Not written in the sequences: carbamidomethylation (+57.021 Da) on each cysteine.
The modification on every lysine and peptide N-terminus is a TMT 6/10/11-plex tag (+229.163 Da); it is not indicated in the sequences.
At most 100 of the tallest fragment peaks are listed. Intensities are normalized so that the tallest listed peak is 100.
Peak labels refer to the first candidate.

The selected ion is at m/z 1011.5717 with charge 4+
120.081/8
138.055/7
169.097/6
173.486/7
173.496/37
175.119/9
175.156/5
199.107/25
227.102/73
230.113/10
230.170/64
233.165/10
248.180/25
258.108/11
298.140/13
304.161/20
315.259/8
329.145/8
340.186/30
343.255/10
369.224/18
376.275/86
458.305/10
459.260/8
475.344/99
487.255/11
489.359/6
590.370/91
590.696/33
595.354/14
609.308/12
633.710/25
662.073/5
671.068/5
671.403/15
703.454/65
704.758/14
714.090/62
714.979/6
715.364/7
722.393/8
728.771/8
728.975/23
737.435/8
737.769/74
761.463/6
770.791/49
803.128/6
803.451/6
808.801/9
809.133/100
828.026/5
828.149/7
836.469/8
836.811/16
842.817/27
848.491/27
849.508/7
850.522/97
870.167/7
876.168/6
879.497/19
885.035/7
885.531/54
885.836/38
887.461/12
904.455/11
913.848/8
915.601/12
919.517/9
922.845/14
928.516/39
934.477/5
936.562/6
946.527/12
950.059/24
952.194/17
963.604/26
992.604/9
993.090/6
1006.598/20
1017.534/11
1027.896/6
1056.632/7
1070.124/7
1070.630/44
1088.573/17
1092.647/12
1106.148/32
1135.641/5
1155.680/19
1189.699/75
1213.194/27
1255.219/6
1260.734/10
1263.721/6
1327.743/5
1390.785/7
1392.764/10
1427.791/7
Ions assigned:
376.275 → y_1
475.344 → y_2
590.370 → y_3
703.454 → y_4
850.522 → y_5
963.604 → y_6
1092.647 → y_7
1189.699 → y_8
595.354 → y_8 2+
1260.734 → y_9
343.255 → b_1
915.601 → b_5
458.305 → b_5 2+
728.975 → b_8 2+
828.026 → b_10 2+
885.531 → b_11 2+
590.696 → b_11 3+
950.059 → b_12 2+
633.710 → b_12 3+
1006.598 → b_13 2+
671.403 → b_13 3+
1070.630 → b_14 2+
714.090 → b_14 3+
1106.148 → b_15 2+
737.769 → b_15 3+
1155.680 → b_16 2+
770.791 → b_16 3+
1213.194 → b_17 2+
809.133 → b_17 3+
1263.721 → b_18 2+
842.817 → b_18 3+
1327.743 → b_19 2+
928.516 → b_20 3+
1427.791 → b_21 2+
952.194 → b_21 3+
315.259 → a_1
169.097 → internal AP
199.107 → internal PT
227.102 → internal PE
230.113 → internal TQ
258.108 → internal QE
298.140 → internal EAP
329.145 → internal QEA
340.186 → internal PEI
487.255 → internal PEIF
715.364 → internal PEIFLD
120.081 → imm. F
230.170 → whole tag
Possible peptides:
1. LGASKPSKPTDEIQAVDTQEAPEIFLDVK - high, 99%
Matched intensity: 74%
Backbone bonds with an ion: 22 of 28
Measured neutral mass: 4042.258 Da
Order taken from the database: G2-K5, P6-K8, P9-T10

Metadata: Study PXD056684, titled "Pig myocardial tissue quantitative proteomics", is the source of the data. Organism of origin: Sus scrofa domesticus. Sample conditions: strain: Large White; material: myocardial tissue. Cleavage enzyme: trypsin. Instrument: Orbitrap Fusion, HCD.